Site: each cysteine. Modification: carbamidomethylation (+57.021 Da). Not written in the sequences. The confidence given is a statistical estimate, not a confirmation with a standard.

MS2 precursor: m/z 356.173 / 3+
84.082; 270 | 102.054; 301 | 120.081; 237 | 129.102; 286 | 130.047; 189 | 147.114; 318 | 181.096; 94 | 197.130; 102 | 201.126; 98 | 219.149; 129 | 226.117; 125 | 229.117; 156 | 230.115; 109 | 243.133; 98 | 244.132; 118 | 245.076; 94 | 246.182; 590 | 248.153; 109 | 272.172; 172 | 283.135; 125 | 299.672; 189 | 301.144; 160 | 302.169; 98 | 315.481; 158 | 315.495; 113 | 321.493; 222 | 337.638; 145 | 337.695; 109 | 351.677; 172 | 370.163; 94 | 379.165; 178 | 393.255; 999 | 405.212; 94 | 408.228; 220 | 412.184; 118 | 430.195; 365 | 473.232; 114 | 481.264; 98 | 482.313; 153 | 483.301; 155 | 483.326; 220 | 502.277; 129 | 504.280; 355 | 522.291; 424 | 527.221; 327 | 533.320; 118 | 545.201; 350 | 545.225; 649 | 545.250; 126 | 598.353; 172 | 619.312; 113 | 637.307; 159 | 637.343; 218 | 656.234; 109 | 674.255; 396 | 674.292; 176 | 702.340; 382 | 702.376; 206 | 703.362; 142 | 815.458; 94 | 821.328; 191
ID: KDGEDEFVK
Conf.: almost certain
Mods: none | Elemental formula: C46H71N11O18 | Bonds covered: 6 of 8 | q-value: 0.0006 | Taxon: Homo sapiens | Observed mass: 1065.497 Da | Residues the ladder does not order: K1-D2, G3-E4
Matched peaks:
  84.08 immonium K-NH3
  102.05 immonium E
  120.08 immonium F
  129.10 y1-H2O
  147.11 y1
  197.13 y3²⁺
  226.12 b2-H2O
  244.13 b2
  245.08 ED internal
  246.18 y2
  283.14 b3-H2O
  337.64 b6²⁺
  393.26 y3
  412.18 b4-H2O
  430.20 b4
  504.28 y4-H2O
  522.29 y4
  527.22 b5-H2O
  545.23 b5
  619.31 y5-H2O
  637.31 y5
  674.26 b6
  821.33 b7

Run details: The specimen is from Homo sapiens. Experimental condition: strain: 585A1 induced pluripotent stem cell line; material: cells. Proteins were digested with trypsin. The instrument used was TripleTOF 5600.